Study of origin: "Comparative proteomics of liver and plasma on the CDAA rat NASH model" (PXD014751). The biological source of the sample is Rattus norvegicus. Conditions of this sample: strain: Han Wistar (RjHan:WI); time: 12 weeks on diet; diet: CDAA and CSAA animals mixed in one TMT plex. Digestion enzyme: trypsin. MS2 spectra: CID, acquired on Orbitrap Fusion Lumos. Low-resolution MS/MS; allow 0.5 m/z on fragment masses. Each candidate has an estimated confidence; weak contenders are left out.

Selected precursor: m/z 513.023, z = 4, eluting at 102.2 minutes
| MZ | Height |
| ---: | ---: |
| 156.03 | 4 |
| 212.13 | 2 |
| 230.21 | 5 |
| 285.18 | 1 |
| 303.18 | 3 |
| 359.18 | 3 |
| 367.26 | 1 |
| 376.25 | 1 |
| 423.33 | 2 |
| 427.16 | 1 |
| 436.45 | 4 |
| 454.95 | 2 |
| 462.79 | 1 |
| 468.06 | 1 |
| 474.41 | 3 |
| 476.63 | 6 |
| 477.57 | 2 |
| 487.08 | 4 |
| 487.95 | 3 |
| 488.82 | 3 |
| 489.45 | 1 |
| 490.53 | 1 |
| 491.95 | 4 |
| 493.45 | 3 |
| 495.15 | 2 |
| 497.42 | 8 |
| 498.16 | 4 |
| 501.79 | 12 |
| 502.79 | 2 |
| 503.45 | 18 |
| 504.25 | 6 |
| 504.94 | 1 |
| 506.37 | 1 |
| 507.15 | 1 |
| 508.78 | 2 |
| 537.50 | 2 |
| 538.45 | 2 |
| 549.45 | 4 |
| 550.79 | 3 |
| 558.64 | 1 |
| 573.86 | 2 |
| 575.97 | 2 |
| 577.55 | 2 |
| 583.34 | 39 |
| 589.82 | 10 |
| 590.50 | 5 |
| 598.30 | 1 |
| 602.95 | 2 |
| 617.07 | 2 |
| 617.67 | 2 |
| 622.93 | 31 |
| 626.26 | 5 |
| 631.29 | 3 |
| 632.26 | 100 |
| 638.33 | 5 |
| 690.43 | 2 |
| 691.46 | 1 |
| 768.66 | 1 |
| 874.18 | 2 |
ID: [+229.1629]-RTGC[+57.0215]TFPEK[+229.1629]PNFH
Probability correct: 98%
Calculated monoisotopic mass: 2048.0668 Da | Matched intensity: 57% | Bonds covered: 5 of 12 | Protein match: Adenosine kinase (Adk, A0A0G2K6X9) | Taxon: Rattus norvegicus | Measured neutral mass: 2048.063 Da
Fragment matches:
ion	m/z
b12+++	632.26
b11+++	583.34
y8++	622.93
b8++	589.82
b6++	476.63
y1	156.03
y5++	436.45
y2	303.18